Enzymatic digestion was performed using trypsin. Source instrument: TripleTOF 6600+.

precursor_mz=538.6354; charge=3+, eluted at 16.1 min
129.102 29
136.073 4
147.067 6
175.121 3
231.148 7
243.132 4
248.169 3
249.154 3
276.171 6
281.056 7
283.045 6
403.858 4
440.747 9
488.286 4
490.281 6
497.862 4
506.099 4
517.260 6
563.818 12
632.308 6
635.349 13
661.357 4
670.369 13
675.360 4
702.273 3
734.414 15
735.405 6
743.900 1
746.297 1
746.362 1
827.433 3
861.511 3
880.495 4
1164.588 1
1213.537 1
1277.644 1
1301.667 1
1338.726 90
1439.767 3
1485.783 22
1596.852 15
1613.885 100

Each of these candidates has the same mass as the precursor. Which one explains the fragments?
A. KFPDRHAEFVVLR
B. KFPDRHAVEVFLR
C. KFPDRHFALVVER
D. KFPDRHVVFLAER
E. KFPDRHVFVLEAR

(D)
Matched b and y ions by option: 6 for A, 6 for B, 6 for C, 12 for D and 10 for E.

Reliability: 99%
Annotated peaks:
* 175.12 = y1
* 276.17 = b2
* 440.75 = b7^2
* 488.29 = y4
* 490.28 = b8^2
* 563.82 = b9^2
* 635.35 = y5
* 661.36 = y11-17^2
* 734.41 = y6
* 880.50 = b7
* 1338.73 = y11
* 1439.77 = b12
* 1485.78 = y12